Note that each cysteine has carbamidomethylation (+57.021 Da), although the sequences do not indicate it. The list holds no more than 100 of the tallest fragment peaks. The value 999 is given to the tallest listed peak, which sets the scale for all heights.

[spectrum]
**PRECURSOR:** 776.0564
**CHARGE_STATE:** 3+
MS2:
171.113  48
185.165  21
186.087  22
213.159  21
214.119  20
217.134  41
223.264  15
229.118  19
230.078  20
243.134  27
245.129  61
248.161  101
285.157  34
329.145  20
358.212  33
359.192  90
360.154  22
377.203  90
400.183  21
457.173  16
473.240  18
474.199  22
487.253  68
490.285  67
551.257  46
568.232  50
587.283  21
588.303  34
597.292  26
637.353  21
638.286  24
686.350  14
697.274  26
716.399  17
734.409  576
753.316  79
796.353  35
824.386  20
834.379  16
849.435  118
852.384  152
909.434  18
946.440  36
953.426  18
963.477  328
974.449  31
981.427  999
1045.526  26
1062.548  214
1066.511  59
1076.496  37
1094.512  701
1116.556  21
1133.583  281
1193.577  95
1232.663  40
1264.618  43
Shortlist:
- NAVEHSDVEIVAVNDPFIETK	almost certain, 99%
Mods: none
Chemical formula: C102H160N26O36
Precursor error: -0.6 ppm
Share of listed intensity explained: 95%
Backbone bonds with an ion: 17 of 20
From protein: Glyceraldehyde-3-phosphate dehydrogenase (BJF96_g223, A0A2J8EG89)
Taxon: Verticillium dahliae
Fragment assignments: [(248.161, "y2"), (377.203, "y3"), (490.285, "y4"), (637.353, "y5"), (734.409, "y6"), (849.435, "y7"), (963.477, "y8"), (1062.548, "y9"), (1133.583, "y10"), (1232.663, "y11"), (186.087, "b2"), (285.157, "b3"), (551.257, "b5"), (638.286, "b6"), (753.316, "b7"), (852.384, "b8"), (981.427, "b9"), (1094.512, "b10"), (1193.577, "b11"), (597.292, "b11²⁺"), (1264.618, "b12"), (359.192, "y3-H2O"), (716.399, "y6-H2O"), (473.240, "y8-H2O²⁺"), (1045.526, "y9-NH3"), (1116.556, "y10-NH3"), (834.379, "b8-H2O"), (1076.496, "b10-H2O"), (824.386, "a8"), (953.426, "a9"), (1066.511, "a10"), (171.113, "internal AV"), (185.165, "internal IV-CO"), (213.159, "internal IV"), (214.119, "internal VN"), (217.134, "internal PF-CO"), (229.118, "internal VE"), (230.078, "internal ND"), (243.134, "internal EI"), (245.129, "internal PF"), (329.145, "internal VND"), (358.212, "internal PFI"), (360.154, "internal DPF"), (400.183, "internal AVND"), (474.199, "internal NDPF"), (487.253, "internal PFIE"), (588.303, "internal PFIET")]

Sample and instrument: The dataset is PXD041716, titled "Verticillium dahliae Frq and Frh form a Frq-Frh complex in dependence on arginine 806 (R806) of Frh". Sample species: Verticillium dahliae JR2. Recorded for this sample: strain: JR2; material: mycelium; medium: simulated xylem medium; time: 2 days; extract: GFP pull-down eluate. Proteins were cut into peptides with trypsin. Spectra from Q Exactive HF. The peak lists were processed by MaxQuant, which moves fragments of known charge to their 1+ m/z.